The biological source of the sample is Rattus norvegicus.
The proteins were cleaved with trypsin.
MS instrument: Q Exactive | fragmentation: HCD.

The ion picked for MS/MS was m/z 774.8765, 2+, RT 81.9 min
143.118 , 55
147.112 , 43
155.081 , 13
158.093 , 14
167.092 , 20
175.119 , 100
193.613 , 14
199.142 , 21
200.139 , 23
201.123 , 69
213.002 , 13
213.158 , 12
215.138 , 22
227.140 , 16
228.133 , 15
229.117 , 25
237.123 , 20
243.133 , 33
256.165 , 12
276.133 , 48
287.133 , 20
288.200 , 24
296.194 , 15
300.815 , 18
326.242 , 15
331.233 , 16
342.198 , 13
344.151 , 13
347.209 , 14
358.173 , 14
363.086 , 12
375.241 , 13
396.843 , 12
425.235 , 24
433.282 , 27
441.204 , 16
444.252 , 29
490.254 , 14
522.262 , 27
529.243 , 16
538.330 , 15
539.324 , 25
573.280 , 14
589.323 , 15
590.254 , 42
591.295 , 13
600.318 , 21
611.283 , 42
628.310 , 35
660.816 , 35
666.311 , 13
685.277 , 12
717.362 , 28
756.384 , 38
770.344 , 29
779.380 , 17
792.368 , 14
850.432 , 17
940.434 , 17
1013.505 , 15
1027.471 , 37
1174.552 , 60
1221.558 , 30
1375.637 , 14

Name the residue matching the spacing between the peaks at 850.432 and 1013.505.
gap=163.073; residue=tyrosine (Y); residue mass=163.063

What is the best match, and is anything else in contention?
DIVH(+57.02)SGLAYTMER (confidence 90%)

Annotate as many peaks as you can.
y1+: 175.119
y6+: 770.344
y8+: 940.434
y9+: 1027.471
y10+: 1221.558
y10++: 611.283
y11++: 660.816
y12++: 717.362
b2+: 229.117
b4+: 522.262
b6+: 666.311
b8+: 850.432
b9+: 1013.505
y1-NH3+: 158.093
y2-NH3+: 287.133
b5-H2O+: 591.295
a2+: 201.123

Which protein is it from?
Glutamate dehydrogenase 1, mitochondrial (Glud1, P10860), residues 504 to 516 (shared; other genes: 1).

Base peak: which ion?
The signal at m/z 175.119 corresponds to y1+, namely the last residue (R), charge 1+.